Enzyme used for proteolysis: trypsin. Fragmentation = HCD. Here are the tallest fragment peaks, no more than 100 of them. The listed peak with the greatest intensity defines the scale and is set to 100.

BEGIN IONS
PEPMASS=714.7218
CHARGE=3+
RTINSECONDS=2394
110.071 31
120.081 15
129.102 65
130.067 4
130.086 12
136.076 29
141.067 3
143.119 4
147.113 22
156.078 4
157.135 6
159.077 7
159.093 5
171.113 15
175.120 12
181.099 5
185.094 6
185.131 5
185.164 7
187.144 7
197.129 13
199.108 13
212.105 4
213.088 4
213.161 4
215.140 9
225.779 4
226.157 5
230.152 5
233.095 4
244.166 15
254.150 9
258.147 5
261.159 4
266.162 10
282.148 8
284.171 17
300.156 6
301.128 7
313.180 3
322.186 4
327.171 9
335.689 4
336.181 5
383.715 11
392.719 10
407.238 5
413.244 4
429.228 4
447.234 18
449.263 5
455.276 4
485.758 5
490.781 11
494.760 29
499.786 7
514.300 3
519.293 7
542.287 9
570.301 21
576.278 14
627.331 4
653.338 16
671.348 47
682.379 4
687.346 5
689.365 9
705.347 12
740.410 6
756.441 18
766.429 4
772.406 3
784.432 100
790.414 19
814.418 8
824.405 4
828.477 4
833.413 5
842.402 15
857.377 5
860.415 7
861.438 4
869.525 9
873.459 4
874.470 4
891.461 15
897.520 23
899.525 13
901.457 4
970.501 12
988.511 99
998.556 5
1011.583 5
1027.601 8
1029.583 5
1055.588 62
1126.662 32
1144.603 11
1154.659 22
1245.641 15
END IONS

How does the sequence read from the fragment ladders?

Precursor m/z 714.7218 at 3+ works out to 2141.144 Da neutral mass.

y series, read from the C-terminus, beginning at water plus a proton (19.018):
y1 147.113: +128.095 = K
y2 284.171: +137.058 = H
y3 447.234: +163.063 = Y
y4 576.278: +129.044 = E
y5 689.365: +113.087 = L/I
y6 790.414: +101.049 = T
y7 891.461: +101.047 = T
y8 988.511: +97.050 = P
y? 1144.603: +156.092 = a gap (could be R, or G + V, in either order)
y? 1245.641: +101.038 = T
Step from the last y ion to MH+: 896.51 = a gap (residues unknown)

We read the b series from the N-terminus, starting from a proton (1.007):
b? 455.276: +454.269 = a gap (residues unknown)
b? 570.301: +115.025 = D
b? 671.348: +101.047 = T
b? 784.432: +113.084 = L/I
b? 897.520: +113.088 = L/I
b? 998.556: +101.036 = T
b? 1055.588: +57.032 = G
b? 1154.659: +99.071 = V

So far the sequence reads [454.269 Da]DTLLTGVPTTLEYHK, with masses in place of the unread parts. Any L could be I.

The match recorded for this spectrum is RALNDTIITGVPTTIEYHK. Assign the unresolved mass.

The gap of 454.269 is RALN, calculated 454.265.
Whole peptide: calculated 2141.148 Da, measured 2141.144.

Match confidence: 99%
Labelled peaks:
110.071 imm H
129.102 y1-H2O
130.086 y1-NH3
136.076 imm Y
141.067 internal TG-H2O
147.113 y1
157.135 internal AL-CO
159.077 internal TG
171.113 internal PT-CO
181.099 internal PT-H2O
185.131 internal AL
187.144 internal TI-CO
197.129 internal VP
199.108 internal PT
215.140 internal TI
254.150 internal GVP
258.147 internal TGV
266.162 y2-H2O
282.148 internal PTT-H2O
284.171 y2
300.156 internal PTT
301.128 internal YH
327.171 b6-H2O^2
336.181 b6^2
383.715 b7-H2O^2
392.719 b7^2
413.244 internal PTTI
429.228 y3-H2O
447.234 y3
449.263 b8^2
455.276 b4
485.758 y8-H2O^2
490.781 b9-H2O^2
494.760 y8^2
499.786 b9^2
519.293 b10-H2O^2
542.287 internal PTTIE
570.301 b5
576.278 y4
653.338 b6-H2O
671.348 b6
689.365 y5
705.347 internal PTTIEY
756.441 a7
766.429 b7-H2O
772.406 y6-H2O
784.432 b7
790.414 y6
869.525 a8
873.459 y7-H2O
874.470 y7-H2O+i
891.461 y7
897.520 b8
970.501 y8-H2O
988.511 y8
998.556 b9
1055.588 b10
1126.662 a11
1144.603 y10
1154.659 b11
1245.641 y11